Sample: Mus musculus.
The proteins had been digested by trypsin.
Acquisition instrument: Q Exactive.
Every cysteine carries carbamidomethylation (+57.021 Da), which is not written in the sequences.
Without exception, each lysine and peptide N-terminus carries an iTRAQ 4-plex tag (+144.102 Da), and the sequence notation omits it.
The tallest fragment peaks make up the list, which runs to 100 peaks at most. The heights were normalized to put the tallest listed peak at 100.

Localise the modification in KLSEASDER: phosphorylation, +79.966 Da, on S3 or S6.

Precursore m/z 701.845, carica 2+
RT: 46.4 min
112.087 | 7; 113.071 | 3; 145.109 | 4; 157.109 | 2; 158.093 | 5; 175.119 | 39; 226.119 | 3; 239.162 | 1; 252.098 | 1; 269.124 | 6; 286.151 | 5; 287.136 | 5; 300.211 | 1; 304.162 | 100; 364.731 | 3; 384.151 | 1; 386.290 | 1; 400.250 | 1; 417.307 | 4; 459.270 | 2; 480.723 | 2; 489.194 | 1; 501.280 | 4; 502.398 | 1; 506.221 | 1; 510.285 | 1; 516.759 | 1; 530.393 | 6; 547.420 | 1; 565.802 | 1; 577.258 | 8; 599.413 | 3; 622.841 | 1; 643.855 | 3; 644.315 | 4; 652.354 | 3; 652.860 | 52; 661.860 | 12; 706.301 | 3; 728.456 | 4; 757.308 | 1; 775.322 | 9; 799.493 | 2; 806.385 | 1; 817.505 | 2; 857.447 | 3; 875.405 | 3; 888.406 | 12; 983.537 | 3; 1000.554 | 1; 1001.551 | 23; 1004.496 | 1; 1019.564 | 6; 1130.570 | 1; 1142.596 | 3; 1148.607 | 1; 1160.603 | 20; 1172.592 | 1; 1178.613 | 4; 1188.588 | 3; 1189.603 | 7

So it is S3: KLS(ph)EASDER. On the basis of y4 at 506.221, y5 at 577.258 and y6 at 706.301, the site that fits is S3, not S6.

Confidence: very high, 99%
Annotated peaks: 112.087 [R-NH3 immonium] | 145.109 [cleaved tag] | 157.109 [y1-H2O] | 158.093 [y1-NH3] | 175.119 [y1] | 286.151 [y2-H2O] | 287.136 [y2-NH3] | 304.162 [y2] | 364.731 [b4-H3PO4++] | 400.250 [b5-H3PO4++] | 417.307 [b1] | 489.194 [y4-NH3] | 501.280 [b7-H3PO4++] | 502.398 [a2] | 506.221 [y4] | 530.393 [b2] | 565.802 [b8-H3PO4++] | 577.258 [y5] | 599.413 [b3-H3PO4] | 652.860 [precursor-H3PO4++] | 706.301 [y6] | 728.456 [b4-H3PO4] | 775.322 [y7-H3PO4] | 799.493 [b5-H3PO4] | 888.406 [y8-H3PO4] | 1001.551 [b7-H3PO4]